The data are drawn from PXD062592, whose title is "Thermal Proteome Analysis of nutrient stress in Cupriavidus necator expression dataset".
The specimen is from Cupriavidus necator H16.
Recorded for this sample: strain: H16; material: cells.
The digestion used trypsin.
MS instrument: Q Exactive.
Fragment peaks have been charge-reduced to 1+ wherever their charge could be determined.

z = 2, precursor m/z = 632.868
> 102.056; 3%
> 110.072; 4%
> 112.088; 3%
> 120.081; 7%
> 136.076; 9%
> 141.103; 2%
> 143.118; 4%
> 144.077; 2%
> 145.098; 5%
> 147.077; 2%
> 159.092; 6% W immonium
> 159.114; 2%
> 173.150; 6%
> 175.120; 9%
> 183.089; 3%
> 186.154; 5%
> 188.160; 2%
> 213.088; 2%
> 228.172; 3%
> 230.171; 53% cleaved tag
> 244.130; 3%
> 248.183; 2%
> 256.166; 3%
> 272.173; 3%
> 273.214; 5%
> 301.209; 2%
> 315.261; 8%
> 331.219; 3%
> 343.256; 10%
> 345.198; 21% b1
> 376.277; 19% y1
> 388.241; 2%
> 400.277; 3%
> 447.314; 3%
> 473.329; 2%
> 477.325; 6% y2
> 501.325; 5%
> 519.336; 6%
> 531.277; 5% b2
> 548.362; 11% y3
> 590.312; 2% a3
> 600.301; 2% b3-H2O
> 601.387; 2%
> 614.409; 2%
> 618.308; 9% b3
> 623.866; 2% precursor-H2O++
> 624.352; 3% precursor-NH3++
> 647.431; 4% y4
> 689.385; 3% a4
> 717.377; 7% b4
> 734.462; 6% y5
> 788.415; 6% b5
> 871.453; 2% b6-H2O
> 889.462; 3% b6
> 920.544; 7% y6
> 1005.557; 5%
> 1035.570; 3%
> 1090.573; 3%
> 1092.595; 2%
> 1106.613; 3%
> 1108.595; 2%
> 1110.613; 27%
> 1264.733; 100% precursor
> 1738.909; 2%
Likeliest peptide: (+229.16)-DWSVATK(+229.16)
ID confidence: 99%
Molecular formula: C52[13C]8H95N11[15N]2O16
Matched intensity: 61%
Backbone bonds with an ion: 6 of 6
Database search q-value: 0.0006
Protein match: Glutamate synthase [NADPH] small chain (gltD, Q0K673)
Measured neutral mass: 1263.721 Da
Order taken from the database: none